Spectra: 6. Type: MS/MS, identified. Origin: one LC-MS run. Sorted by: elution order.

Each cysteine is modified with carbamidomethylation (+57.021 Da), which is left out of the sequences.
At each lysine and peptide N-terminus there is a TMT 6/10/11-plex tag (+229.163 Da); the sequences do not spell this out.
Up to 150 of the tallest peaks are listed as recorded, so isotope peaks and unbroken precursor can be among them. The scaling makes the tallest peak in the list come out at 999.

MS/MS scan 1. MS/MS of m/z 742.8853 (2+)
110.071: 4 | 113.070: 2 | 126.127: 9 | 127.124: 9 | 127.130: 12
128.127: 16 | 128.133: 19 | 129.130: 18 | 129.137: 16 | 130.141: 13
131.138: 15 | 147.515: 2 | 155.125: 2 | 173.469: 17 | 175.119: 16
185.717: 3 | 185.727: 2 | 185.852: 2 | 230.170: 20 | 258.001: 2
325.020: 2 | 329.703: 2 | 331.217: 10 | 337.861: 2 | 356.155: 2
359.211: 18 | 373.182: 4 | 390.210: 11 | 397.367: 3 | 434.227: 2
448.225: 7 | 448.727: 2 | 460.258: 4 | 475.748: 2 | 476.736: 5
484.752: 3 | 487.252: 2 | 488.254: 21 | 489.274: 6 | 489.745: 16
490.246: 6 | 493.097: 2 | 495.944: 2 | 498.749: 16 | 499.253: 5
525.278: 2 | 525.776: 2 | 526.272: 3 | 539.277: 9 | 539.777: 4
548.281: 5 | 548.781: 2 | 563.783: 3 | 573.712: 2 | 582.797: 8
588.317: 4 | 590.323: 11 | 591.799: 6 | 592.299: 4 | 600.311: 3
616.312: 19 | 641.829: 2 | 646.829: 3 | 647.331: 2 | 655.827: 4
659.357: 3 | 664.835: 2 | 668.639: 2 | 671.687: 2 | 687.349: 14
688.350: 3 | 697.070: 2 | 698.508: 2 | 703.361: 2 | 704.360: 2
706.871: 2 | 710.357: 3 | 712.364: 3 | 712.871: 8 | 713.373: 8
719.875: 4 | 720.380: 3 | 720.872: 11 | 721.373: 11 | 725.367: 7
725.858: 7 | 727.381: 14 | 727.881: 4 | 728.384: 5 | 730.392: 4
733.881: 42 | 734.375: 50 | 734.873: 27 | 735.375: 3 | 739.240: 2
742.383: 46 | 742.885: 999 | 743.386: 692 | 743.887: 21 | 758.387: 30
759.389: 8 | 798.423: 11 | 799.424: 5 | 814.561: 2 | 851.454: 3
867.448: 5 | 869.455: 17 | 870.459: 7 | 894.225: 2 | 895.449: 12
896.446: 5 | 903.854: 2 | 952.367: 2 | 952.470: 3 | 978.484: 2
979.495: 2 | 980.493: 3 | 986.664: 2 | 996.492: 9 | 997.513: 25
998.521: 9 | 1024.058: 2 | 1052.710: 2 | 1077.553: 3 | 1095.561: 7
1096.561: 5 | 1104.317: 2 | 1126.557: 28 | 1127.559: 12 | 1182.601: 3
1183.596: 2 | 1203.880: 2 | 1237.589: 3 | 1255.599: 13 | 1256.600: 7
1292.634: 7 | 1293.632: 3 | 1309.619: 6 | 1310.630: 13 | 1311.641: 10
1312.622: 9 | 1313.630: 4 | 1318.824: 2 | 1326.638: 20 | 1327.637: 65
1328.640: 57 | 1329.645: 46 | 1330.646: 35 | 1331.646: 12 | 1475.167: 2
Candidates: {"EEQAAHTVSQR": "99%"}
Mods: only the fixed ones; Bond coverage: 10 of 10
Ions assigned:
y1+	175.119
y3+	390.210
y4+	489.274
y5+	590.323
y6+	727.381
y7+	798.423
y8+	869.455
y9+	997.513
y10+	1126.557
y10++	563.783
b1+	359.211
b2+	488.254
b3+	616.312
b4+	687.349
b5+	758.387
b6+	895.449
b6++	448.225
b7+	996.492
b7++	498.749
b8+	1095.561
b8++	548.281
b9+	1182.601
b9++	591.799
b10++	655.827
y3-NH3+	373.182
y6-NH3+	710.357
y8-H2O+	851.454
y9-NH3+	980.493
b7-H2O+	978.484
b7-H2O++	489.745
b8-H2O+	1077.553
b8-H2O++	539.277
b9-H2O++	582.797
b10-H2O+	1292.634
b10-H2O++	646.829
a1+	331.217
a2+	460.258
a3+	588.317
a4+	659.357
a5+	730.392
a6+	867.448
p-H2O++	733.881
p-NH3++	734.375
p++	742.885
immonium H	110.071
intact tag	230.170
tag reporter	126.127
tag reporter	127.124
tag reporter	127.130
tag reporter	128.127
tag reporter	128.133
tag reporter	129.130
tag reporter	129.137
tag reporter	130.141
tag reporter	131.138
b6++ iso1	448.727
b7-H2O++ iso1	490.246
b7++ iso1	499.253
b8-H2O++ iso1	539.777
b8++ iso1	548.781
b9++ iso1	592.299
b10-H2O++ iso1	647.331
b4+ iso1	688.350
y6+ iso1	728.384
p-NH3++ iso1	734.873
p-NH3++ iso2	735.375
p++ iso1	743.386
p++ iso2	743.887
b5+ iso1	759.389
y7+ iso1	799.424
y8+ iso1	870.459
b6+ iso1	896.446
b7-H2O+ iso1	979.495
y9+ iso1	998.521
b8+ iso1	1096.561
y10+ iso1	1127.559
b9+ iso1	1183.596
b10-H2O+ iso1	1293.632

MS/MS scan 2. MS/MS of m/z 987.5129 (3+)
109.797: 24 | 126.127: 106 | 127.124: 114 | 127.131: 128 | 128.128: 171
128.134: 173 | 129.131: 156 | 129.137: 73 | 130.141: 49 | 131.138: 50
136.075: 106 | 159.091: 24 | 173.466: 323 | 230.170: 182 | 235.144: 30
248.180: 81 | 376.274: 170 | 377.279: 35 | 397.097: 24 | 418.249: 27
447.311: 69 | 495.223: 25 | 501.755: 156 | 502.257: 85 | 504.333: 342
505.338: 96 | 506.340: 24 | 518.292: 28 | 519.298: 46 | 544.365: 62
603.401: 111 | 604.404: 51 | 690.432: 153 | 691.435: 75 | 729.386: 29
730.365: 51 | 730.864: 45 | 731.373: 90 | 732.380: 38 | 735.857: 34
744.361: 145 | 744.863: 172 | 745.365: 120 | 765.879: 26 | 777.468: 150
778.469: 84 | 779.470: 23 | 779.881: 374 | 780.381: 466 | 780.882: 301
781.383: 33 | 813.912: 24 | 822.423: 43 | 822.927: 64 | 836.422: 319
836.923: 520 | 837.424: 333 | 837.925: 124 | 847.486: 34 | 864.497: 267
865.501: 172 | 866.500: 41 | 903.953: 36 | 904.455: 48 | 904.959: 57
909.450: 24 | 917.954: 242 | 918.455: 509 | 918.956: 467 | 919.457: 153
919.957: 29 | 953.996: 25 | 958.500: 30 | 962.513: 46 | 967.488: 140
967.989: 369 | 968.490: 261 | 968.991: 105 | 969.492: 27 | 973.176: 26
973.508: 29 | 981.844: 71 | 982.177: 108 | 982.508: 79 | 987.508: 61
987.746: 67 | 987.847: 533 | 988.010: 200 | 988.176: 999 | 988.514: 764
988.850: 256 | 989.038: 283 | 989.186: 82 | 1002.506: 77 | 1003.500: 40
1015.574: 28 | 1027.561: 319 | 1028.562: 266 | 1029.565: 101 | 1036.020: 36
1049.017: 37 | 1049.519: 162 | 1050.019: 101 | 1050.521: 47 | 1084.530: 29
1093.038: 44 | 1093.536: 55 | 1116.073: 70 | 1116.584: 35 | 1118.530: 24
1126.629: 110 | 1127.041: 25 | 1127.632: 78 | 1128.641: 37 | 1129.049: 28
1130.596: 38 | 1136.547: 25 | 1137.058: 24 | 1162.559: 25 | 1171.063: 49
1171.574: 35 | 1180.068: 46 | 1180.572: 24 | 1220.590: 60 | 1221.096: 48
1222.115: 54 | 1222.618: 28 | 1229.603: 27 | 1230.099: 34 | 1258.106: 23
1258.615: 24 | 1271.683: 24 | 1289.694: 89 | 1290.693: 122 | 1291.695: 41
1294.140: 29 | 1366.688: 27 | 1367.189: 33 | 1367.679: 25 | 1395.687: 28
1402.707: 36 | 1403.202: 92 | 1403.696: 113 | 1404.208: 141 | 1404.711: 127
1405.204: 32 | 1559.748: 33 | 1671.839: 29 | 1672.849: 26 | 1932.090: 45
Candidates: {"STTPDRDPATSEAIYVYSSSVGAK": "99%"}
Mods: only the fixed ones; Bond coverage: 16 of 23
Ions assigned:
y1+	376.274
y2+	447.311
y3+	504.333
y4+	603.401
y5+	690.432
y6+	777.468
y7+	864.497
y8+	1027.561
y9+	1126.629
y10+	1289.694
b2+	418.249
b3+	519.298
b5+	731.373
b7+	1002.506
b7++	501.755
b12++	744.361
b13++	779.881
b14+	1671.839
b14++	836.422
b15++	917.954
b16++	967.488
b17++	1049.017
y10-H2O+	1271.683
b19-H2O++	1127.041
b20-NH3++	1171.063
b21-NH3++	1220.590
p-NH3+++	981.844
p+++	987.508
immonium Y	136.075
intact tag	230.170
tag reporter	126.127
tag reporter	127.124
tag reporter	127.131
tag reporter	128.128
tag reporter	128.134
tag reporter	129.131
tag reporter	129.137
tag reporter	130.141
tag reporter	131.138
y1+ iso1	377.279
b7++ iso1	502.257
y3+ iso1	505.338
y3+ iso2	506.340
y4+ iso1	604.404
y5+ iso1	691.435
b5+ iso1	732.380
b12++ iso1	744.863
b12++ iso2	745.365
y6+ iso1	778.469
y6+ iso2	779.470
b13++ iso1	780.381
b13++ iso2	780.882
b13++ iso3	781.383
b14++ iso1	836.923
b14++ iso2	837.424
b14++ iso3	837.925
y7+ iso1	865.501
y7+ iso2	866.500
b15++ iso1	918.455
b15++ iso2	918.956
b15++ iso3	919.457
p-NH3+++ iso1	982.177
p-NH3+++ iso2	982.508
y8+ iso1	1028.562
y8+ iso2	1029.565
y9+ iso1	1127.632
y9+ iso2	1128.641
b20-NH3++ iso1	1171.574
b21-NH3++ iso1	1221.096
y10+ iso1	1290.693
y10+ iso2	1291.695
b14+ iso1	1672.849

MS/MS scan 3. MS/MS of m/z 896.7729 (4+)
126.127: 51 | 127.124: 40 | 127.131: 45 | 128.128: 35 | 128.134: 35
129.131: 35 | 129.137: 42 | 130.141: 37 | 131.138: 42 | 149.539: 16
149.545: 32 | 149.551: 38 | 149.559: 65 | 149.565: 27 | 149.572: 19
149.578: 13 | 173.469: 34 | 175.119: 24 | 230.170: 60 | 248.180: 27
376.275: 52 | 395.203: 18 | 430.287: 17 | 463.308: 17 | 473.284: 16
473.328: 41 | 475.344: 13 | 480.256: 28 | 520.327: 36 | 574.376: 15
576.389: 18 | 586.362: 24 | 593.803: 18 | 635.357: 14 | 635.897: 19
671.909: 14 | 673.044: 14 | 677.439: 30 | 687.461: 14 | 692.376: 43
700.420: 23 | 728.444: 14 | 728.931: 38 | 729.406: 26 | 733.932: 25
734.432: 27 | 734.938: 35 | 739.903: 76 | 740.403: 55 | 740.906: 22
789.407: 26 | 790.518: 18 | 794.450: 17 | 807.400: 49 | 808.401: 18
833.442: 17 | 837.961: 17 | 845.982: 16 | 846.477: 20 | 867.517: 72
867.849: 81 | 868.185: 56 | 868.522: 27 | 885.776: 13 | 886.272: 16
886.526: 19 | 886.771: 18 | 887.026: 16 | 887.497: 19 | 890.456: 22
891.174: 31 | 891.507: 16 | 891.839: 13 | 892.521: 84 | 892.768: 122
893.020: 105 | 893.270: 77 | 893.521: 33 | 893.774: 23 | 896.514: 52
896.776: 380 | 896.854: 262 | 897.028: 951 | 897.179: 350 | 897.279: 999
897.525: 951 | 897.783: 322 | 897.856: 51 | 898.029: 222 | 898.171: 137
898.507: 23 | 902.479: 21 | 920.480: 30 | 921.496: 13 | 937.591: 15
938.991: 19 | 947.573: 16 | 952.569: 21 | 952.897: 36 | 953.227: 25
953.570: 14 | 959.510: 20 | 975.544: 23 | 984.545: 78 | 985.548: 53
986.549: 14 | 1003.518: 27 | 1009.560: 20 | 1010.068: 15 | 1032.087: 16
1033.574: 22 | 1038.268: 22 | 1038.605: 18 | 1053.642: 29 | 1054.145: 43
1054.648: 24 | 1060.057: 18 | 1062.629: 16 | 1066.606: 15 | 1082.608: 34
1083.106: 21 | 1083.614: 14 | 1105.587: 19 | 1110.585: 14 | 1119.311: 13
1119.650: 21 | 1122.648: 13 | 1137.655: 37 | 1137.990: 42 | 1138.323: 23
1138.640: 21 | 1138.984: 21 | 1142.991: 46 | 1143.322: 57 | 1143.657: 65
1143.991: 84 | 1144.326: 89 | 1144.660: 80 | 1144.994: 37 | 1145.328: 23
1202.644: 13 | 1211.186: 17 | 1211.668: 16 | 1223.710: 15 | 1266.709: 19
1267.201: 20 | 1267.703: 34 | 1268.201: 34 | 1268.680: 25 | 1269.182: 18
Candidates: {"VREDYKNDVLTPQLIKPAITEALNR": "90%"}
Mods: only the fixed ones; Bond coverage: 8 of 24
Ions assigned:
y1+	175.119
y4+	473.284
y8+	887.497
y9+	984.545
y15++	947.573
y17++	1053.642
y21+++	952.569
b4+	729.406
b8++	739.903
b10++	845.982
b13+++	673.044
b16+++	867.517
p-NH3++++	892.521
p++++	896.776
intact tag	230.170
tag reporter	126.127
tag reporter	127.124
tag reporter	127.131
tag reporter	128.128
tag reporter	128.134
tag reporter	129.131
tag reporter	129.137
tag reporter	130.141
tag reporter	131.138
b8++ iso1	740.403
b8++ iso2	740.906
b10++ iso1	846.477
b16+++ iso1	867.849
b16+++ iso2	868.185
b16+++ iso3	868.522
p-NH3++++ iso1	892.768
p-NH3++++ iso2	893.020
p-NH3++++ iso3	893.270
p++++ iso1	897.028
p++++ iso2	897.279
p++++ iso3	897.525
y21+++ iso1	952.897
y21+++ iso2	953.227
y21+++ iso3	953.570
y9+ iso1	985.548
y9+ iso2	986.549
y17++ iso1	1054.145
y17++ iso2	1054.648

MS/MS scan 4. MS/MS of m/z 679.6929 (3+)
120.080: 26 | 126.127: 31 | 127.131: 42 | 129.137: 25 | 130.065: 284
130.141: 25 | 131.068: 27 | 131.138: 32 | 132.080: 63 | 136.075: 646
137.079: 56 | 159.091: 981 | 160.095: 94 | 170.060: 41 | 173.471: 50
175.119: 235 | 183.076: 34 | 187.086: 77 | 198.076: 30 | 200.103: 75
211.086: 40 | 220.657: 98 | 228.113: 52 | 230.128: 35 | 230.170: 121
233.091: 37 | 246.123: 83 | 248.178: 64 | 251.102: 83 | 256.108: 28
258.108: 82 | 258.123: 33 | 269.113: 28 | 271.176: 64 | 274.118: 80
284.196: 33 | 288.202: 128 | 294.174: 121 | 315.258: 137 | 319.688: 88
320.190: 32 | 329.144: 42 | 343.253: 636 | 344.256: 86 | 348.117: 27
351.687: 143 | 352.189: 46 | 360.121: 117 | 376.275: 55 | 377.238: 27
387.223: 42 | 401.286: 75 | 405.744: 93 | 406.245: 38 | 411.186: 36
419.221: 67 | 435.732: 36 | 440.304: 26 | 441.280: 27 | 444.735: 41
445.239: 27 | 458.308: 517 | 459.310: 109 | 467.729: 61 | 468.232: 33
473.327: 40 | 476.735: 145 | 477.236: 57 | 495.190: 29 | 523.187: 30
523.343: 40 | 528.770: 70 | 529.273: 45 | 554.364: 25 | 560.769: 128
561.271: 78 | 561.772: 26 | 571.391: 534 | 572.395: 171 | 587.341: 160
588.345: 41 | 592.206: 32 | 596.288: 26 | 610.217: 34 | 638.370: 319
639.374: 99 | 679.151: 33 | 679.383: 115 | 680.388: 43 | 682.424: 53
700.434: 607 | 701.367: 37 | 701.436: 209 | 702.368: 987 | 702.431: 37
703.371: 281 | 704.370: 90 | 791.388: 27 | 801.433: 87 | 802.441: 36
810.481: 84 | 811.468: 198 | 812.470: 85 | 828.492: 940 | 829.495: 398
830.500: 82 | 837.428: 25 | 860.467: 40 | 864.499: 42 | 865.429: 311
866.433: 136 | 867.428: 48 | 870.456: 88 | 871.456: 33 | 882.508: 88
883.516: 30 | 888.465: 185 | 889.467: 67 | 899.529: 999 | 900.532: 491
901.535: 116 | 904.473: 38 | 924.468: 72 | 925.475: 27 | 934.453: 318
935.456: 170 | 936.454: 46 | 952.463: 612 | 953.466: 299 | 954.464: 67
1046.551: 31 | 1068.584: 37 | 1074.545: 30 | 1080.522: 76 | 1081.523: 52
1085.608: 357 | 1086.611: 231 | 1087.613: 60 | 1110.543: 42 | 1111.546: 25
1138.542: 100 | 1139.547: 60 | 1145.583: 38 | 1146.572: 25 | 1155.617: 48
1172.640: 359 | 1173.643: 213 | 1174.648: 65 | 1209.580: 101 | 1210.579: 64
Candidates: {"IPM(+15.99)DYSWAQELGLIR": "99%"}
Mods: oxidation on M3; Bond coverage: 14 of 14
Ions assigned:
y1+	175.119
y2+	288.202
y3+	401.286
y4+	458.308
y5+	571.391
y6+	700.434
y7+	828.492
y8+	899.529
y9+	1085.608
y10+	1172.640
b1+	343.253
b2+	440.304
b3+	587.341
b4+	702.368
b5+	865.429
b6+	952.463
b7+	1138.542
b8+	1209.580
y2-NH3+	271.176
y4-NH3+	441.280
y5-NH3+	554.364
y6-H2O+	682.424
y7-H2O+	810.481
y7-NH3+	811.468
y7-H2O++	405.744
y8-NH3+	882.508
y9-NH3+	1068.584
y10-NH3+	1155.617
b3-CH4SO+	523.343
b4-CH4SO+	638.370
b5-CH4SO+	801.433
b6-CH4SO+	888.465
b6-H2O+	934.453
b7-CH4SO+	1074.545
b8-CH4SO+	1145.583
a1+	315.258
a6+	924.468
a7+	1110.543
AQ internal	200.103
WA-CO internal	230.128
YS-H2O internal	233.091
SW-CO internal	246.123
YS internal	251.102
SW-H2O internal	256.108
QE internal	258.108
WA internal	258.123
SW internal	274.118
LGL internal	284.196
AQE internal	329.144
PM(+15.99)D internal	360.121
PM(+15.99)DY internal	523.187
PM(+15.99)DYS internal	610.217
immonium Y	136.075
immonium W	159.091
intact tag	230.170
tag reporter	126.127
tag reporter	127.131
tag reporter	129.137
tag reporter	130.141
tag reporter	131.138
immonium Y iso1	137.079
immonium W iso1	160.095
b1+ iso1	344.256
y7-H2O++ iso1	406.245
y4+ iso1	459.310
y5+ iso1	572.395
b3+ iso1	588.345
b4-CH4SO+ iso1	639.374
y6+ iso1	701.436
b4+ iso1	703.371
b4+ iso2	704.370
b5-CH4SO+ iso1	802.441
y7-NH3+ iso1	812.470
y7+ iso1	829.495
y7+ iso2	830.500
b5+ iso1	866.433
y8-NH3+ iso1	883.516
b6-CH4SO+ iso1	889.467
y8+ iso1	900.532
y8+ iso2	901.535
a6+ iso1	925.475
b6-H2O+ iso1	935.456
b6-H2O+ iso2	936.454
b6+ iso1	953.466
b6+ iso2	954.464
y9+ iso1	1086.611
y9+ iso2	1087.613
a7+ iso1	1111.546
b7+ iso1	1139.547
y10+ iso1	1173.643
y10+ iso2	1174.648
b8+ iso1	1210.579

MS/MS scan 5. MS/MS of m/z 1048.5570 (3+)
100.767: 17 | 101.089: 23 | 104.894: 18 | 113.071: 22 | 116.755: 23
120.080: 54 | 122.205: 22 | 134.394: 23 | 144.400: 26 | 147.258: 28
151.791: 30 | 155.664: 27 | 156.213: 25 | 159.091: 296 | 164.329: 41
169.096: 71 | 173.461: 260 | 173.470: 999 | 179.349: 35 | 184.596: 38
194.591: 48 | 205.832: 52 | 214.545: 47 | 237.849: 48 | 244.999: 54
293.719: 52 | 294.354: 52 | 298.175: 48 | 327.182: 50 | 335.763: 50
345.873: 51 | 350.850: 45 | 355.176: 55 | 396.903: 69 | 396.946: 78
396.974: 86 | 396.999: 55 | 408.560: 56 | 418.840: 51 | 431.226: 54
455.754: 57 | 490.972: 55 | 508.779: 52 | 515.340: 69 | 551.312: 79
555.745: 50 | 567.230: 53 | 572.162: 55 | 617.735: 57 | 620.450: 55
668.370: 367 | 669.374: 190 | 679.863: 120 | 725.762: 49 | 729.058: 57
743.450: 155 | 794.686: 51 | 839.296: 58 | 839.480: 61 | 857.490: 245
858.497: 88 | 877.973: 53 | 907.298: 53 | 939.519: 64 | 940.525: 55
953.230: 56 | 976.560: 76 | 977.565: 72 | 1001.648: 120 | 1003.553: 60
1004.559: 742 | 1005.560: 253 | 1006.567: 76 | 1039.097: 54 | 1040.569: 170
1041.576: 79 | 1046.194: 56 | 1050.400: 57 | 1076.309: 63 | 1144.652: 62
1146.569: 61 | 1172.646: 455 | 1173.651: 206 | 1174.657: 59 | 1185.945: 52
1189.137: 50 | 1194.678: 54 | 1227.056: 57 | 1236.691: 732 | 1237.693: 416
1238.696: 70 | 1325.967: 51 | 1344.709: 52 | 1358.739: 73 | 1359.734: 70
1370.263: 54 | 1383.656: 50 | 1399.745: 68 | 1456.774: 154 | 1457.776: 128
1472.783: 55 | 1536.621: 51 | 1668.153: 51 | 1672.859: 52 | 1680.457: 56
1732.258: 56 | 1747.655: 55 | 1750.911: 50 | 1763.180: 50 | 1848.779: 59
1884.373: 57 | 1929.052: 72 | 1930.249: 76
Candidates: {"VSVLDGGFPAWLSEGYPVTTAVPTPTPR": "90%"}
Mods: only the fixed ones; Bond coverage: 13 of 27
Ions assigned:
y6+	668.370
y9+	939.519
y10+	1040.569
y12+	1236.691
y13+	1399.745
y14+	1456.774
y16+	1672.859
b3+	515.340
b5+	743.450
b7+	857.490
b8+	1004.559
b10+	1172.646
b11+	1358.739
b7-H2O+	839.480
a8+	976.560
a10+	1144.652
PA internal	169.096
PVT internal	298.175
PAW internal	355.176
immonium F	120.080
immonium W	159.091
y6+ iso1	669.374
b7+ iso1	858.497
y9+ iso1	940.525
a8+ iso1	977.565
b8+ iso1	1005.560
b8+ iso2	1006.567
y10+ iso1	1041.576
b10+ iso1	1173.651
b10+ iso2	1174.657
y12+ iso1	1237.693
y12+ iso2	1238.696
b11+ iso1	1359.734
y14+ iso1	1457.776

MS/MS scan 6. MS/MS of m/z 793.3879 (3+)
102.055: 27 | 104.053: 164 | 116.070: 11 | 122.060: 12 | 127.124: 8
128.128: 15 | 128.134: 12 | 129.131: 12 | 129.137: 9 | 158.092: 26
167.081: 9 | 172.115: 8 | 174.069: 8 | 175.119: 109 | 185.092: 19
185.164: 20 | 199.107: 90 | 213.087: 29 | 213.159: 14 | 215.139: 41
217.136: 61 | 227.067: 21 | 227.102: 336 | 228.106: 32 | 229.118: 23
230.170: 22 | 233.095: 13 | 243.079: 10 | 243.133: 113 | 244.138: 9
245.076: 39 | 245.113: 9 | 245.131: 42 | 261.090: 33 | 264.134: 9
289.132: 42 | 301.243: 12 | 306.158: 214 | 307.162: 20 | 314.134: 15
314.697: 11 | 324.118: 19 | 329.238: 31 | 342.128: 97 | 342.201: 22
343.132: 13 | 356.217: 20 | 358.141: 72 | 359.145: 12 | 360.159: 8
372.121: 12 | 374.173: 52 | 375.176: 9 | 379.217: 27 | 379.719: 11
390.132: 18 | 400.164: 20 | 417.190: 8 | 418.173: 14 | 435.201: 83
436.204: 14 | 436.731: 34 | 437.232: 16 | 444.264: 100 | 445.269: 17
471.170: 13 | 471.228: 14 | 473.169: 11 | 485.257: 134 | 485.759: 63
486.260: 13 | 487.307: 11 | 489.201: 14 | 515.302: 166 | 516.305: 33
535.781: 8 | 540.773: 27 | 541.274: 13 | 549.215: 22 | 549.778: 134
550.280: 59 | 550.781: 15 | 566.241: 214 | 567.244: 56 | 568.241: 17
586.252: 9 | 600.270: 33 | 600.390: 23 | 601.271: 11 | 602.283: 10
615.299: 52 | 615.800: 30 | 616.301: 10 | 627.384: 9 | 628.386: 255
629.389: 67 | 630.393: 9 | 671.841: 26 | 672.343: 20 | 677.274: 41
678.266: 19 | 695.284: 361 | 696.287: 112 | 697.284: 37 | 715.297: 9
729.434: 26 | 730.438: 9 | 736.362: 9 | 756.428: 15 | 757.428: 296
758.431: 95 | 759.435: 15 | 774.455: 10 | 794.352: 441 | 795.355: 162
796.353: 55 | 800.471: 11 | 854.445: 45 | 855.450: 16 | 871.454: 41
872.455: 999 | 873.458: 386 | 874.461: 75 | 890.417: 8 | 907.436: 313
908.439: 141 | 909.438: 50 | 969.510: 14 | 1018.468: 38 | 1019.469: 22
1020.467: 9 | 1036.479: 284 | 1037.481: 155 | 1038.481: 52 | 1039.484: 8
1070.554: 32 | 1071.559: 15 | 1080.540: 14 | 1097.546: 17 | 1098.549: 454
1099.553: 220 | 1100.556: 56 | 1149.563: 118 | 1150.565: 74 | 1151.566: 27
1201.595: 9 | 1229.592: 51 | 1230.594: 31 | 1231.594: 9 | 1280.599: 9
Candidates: {"VDALEDPEMLELVEMEMR": "99%"}
Mods: only the fixed ones; Bond coverage: 16 of 17
Ions assigned:
y1+	175.119
y2+	306.158
y3+	435.201
y4+	566.241
y5+	695.284
y7+	907.436
y8+	1036.479
y9+	1149.563
y10+	1280.599
b1+	329.238
b2+	444.264
b3+	515.302
b4+	628.386
b5+	757.428
b6+	872.455
b7+	969.510
b8+	1098.549
b9+	1229.592
y1-NH3+	158.092
y2-NH3+	289.132
y3-H2O+	417.190
y3-NH3+	418.173
y4-NH3+	549.215
y5-H2O+	677.274
y7-NH3+	890.417
y8-H2O+	1018.468
b6-H2O+	854.445
b8-H2O+	1080.540
a1+	301.243
a3+	487.307
a4+	600.390
a5+	729.434
a8+	1070.554
a9+	1201.595
DP-CO internal	185.092
LV-CO internal	185.164
PE-CO internal	199.107
DP internal	213.087
LV internal	213.159
LE-CO internal	215.139
ML-CO internal	217.136
ED-H2O internal	227.067
PE internal	227.102
VE internal	229.118
EM-CO internal	233.095
EM-H2O internal	243.079
LE internal	243.133
ED internal	245.076
ML internal	245.131
EM internal	261.090
EDP-H2O internal	324.118
EDP internal	342.128
ELV internal	342.201
LEL internal	356.217
PEM internal	358.141
VEM internal	360.159
EME-H2O internal	372.121
EML internal	374.173
EME internal	390.132
EDPE internal	471.170
PEML internal	471.228
DPEM internal	473.169
VEME internal	489.201
PEMLE internal	600.270
immonium E	102.055
immonium M	104.053
intact tag	230.170
tag reporter	127.124
tag reporter	128.128
tag reporter	128.134
tag reporter	129.131
tag reporter	129.137
PE internal iso1	228.106
LE internal iso1	244.138
y2+ iso1	307.162
EDP internal iso1	343.132
PEM internal iso1	359.145
EML internal iso1	375.176
y3+ iso1	436.204
b2+ iso1	445.269
b3+ iso1	516.305
y4+ iso1	567.244
PEMLE internal iso1	601.271
b4+ iso1	629.389
b4+ iso2	630.393
y5+ iso1	696.287
a5+ iso1	730.438
b5+ iso1	758.431
b5+ iso2	759.435
b6-H2O+ iso1	855.450
b6+ iso1	873.458
b6+ iso2	874.461
y7+ iso1	908.439
y7+ iso2	909.438
y8-H2O+ iso1	1019.469
y8-H2O+ iso2	1020.467
y8+ iso1	1037.481
y8+ iso2	1038.481
y8+ iso3	1039.484
a8+ iso1	1071.559
b8+ iso1	1099.553
b8+ iso2	1100.556
y9+ iso1	1150.565
y9+ iso2	1151.566
b9+ iso1	1230.594
b9+ iso2	1231.594

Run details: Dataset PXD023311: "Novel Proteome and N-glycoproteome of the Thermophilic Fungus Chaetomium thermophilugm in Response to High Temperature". The specimen is from Thermochaetoides thermophila. Recorded for this sample: strain: CGMCC 3.17990; material: mycelium; medium: CCM medium; time: 3 days growth; temperature: 30, 50 and 55 °C mixed in one TMT set; fraction: 1. Protease: trypsin. The peptide ions were fragmented by HCD; the mass spectrometer was Q Exactive Plus.